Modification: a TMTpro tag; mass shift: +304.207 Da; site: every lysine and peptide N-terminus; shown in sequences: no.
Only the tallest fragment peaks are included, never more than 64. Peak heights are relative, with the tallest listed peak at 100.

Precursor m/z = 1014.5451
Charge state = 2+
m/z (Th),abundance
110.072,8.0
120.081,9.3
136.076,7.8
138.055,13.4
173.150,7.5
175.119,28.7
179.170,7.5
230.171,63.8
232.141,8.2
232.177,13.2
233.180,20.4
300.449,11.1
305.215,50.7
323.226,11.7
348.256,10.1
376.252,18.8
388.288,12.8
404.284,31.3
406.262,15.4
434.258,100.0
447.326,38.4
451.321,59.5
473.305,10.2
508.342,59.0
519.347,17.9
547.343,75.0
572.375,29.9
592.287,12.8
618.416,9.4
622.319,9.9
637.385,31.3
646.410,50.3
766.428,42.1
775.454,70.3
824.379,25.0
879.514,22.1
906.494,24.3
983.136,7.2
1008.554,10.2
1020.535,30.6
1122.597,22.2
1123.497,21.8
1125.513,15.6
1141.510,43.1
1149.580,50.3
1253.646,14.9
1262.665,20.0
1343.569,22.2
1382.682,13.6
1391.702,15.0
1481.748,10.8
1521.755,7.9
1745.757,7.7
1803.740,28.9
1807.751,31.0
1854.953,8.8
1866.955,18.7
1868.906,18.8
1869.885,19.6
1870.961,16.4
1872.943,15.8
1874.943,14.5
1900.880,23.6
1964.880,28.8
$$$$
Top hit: EIVEMNEIEEGK - 0.99
Mods: only the fixed ones | Precursor mass error: +0.7 ppm | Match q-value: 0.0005 | Source protein: STE20-like serine/threonine-protein kinase (SLK, Q9H2G2) | Position in protein: 604-615 | Taxon: Homo sapiens | Measured neutral mass: 2027.076 Da
Annotated peaks: 451.321 = y1 | 508.342 = y2 | 637.385 = y3 | 766.428 = y4 | 879.514 = y5 | 1008.554 = y6 | 1122.597 = y7 | 1253.646 = y8 | 1382.682 = y9 | 1481.748 = y10 | 434.258 = b1 | 547.343 = b2 | 646.410 = b3 | 775.454 = b4 | 906.494 = b5 | 1020.535 = b6 | 1149.580 = b7 | 1262.665 = b8 | 1391.702 = b9 | 406.262 = a1 | 519.347 = a2 | 618.416 = a3 | 305.215 = whole tag

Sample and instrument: The origin of the sample is Homo sapiens. The protease here was trypsin. MS used: Q Exactive HF-X. Charge deconvolution was applied to those fragments whose charge was readable.